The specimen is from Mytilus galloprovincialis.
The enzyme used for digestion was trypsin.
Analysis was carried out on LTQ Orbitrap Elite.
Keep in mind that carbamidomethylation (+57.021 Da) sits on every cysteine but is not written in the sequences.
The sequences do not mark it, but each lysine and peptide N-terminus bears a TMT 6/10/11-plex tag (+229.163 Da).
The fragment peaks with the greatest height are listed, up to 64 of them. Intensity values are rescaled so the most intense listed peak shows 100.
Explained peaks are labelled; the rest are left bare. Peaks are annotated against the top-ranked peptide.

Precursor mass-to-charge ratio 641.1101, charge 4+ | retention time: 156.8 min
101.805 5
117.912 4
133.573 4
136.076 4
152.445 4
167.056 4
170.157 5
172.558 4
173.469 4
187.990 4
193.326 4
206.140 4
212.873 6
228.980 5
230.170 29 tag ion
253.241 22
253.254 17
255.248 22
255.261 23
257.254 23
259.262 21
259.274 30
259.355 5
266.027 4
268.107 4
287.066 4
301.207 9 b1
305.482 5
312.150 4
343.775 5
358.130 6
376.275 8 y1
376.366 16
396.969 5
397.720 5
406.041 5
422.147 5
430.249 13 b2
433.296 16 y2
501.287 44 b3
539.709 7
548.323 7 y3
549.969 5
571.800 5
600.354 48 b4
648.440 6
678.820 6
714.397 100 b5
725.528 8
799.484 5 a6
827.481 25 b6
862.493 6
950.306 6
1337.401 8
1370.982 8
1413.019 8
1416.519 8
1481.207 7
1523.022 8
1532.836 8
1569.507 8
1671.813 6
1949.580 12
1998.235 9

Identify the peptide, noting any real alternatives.
AEAVNLLQMLDDNKDGK (99%)

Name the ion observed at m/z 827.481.
m/z 827.481 is b6: the first 6 residues (AEAVNL), charge 1+.

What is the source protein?
45 kDa calcium-binding protein (MGAL_10B057491, A0A8B6DSQ5), residues 317 to 333.